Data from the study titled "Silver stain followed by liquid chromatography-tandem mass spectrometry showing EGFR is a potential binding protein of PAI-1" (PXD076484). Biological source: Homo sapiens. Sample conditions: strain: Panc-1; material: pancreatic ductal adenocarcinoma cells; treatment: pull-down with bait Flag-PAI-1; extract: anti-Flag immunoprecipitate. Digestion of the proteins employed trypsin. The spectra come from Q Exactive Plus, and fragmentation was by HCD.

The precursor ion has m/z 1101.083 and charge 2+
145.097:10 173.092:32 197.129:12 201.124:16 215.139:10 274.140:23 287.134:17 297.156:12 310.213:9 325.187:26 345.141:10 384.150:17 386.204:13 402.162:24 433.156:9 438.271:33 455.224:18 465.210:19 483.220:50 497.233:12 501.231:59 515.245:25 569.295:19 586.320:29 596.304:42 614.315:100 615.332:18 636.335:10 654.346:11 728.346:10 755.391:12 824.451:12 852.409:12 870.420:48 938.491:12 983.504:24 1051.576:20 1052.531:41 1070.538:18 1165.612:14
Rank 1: VGSAADIPINISETDLSLLTAT (prob. 0.90)
Calculated mass: 2200.1475 Da | Bond coverage: 6 of 21 | Source protein: Filamin-A (FLNA, P21333) | Precursor neutral mass: 2200.151 Da | Stretches of unproven order: V1-A5, P8-I9, S12-T22
Ion assignments: 614.315 (b7+), 501.231 (b6+), 483.220 (b6-H2O+), 596.304 (b7-H2O+), 438.271 (internal IPIN), 173.092 (y2-H2O+), 586.320 (a7+), 325.187 (internal PIN), 274.140 (y3-H2O+), 1051.576 (b11+), 287.134 (internal GSAA), 201.124 (internal IS), 386.204 (b5+), 197.129 (internal LT-H2O), 938.491 (b10+), 297.156 (b4-H2O+), 824.451 (b9+), 654.346 (internal PINISE), 345.141 (internal SAAD), 215.139 (internal LT), 433.156 (internal SETD)